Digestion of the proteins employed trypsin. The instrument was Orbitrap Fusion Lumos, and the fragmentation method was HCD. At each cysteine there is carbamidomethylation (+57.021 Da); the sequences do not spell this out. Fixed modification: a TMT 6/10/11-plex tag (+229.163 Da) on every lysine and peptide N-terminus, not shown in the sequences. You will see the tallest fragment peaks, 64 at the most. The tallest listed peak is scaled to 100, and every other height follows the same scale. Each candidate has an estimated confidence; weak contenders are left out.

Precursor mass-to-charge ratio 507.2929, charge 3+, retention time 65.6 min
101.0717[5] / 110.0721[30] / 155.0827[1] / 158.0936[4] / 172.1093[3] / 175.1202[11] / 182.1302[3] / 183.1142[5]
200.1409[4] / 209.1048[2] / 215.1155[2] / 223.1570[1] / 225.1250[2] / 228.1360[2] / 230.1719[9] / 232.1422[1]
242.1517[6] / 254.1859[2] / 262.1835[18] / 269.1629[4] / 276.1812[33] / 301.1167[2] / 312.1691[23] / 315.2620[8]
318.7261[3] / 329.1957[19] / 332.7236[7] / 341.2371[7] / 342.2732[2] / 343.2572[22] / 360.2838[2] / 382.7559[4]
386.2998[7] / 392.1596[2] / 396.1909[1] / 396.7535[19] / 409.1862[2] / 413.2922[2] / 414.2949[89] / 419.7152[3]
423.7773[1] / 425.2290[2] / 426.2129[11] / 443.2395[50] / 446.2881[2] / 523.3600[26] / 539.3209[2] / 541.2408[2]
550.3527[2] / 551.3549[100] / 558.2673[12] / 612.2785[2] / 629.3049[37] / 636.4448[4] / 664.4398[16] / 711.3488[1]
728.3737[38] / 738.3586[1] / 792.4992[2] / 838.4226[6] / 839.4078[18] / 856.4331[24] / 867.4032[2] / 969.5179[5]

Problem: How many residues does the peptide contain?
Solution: 12 residues.

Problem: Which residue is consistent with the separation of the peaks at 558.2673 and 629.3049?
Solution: Here the gap is 71.0376, a match for alanine (A) with its residue mass of 71.0371.

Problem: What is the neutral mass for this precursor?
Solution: By the relation M = (m/z − 1.00728) × 3, M is 1518.857 Da.

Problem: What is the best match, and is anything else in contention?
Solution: {"IAHIQVADNPGR": "99%"}

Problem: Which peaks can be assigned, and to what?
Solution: {"551.3549": "b3", "414.2949": "b2", "443.2395": "y4", "728.3737": "y7", "629.3049": "y6", "276.1812": "b3(2+)", "110.0721": "immonium H", "523.3600": "a3", "856.4331": "y8", "312.1691": "y3-NH3", "343.2572": "b1", "329.1957": "y3", "396.7535": "b5(2+)", "839.4078": "y8-NH3", "664.4398": "b4", "558.2673": "y5", "175.1202": "y1", "426.2129": "y4-NH3", "230.1719": "tag ion", "315.2620": "a1", "332.7236": "b4(2+)", "386.2998": "a2", "242.1517": "int. IQ", "838.4226": "y8-H2O", "969.5179": "y9", "101.0717": "immonium Q", "200.1409": "int. QV-CO", "158.0936": "y1-NH3", "636.4448": "a4", "419.7152": "y8-H2O(2+)", "425.2290": "y4-H2O", "446.2881": "b6(2+)", "792.4992": "b5", "209.1048": "int. AH", "301.1167": "int. ADN", "215.1155": "y2-NH3", "228.1360": "int. QV", "539.3209": "b8(2+)", "541.2408": "y5-NH3", "612.2785": "y6-NH3", "232.1422": "y2", "155.0827": "int. PG", "711.3488": "y7-NH3"}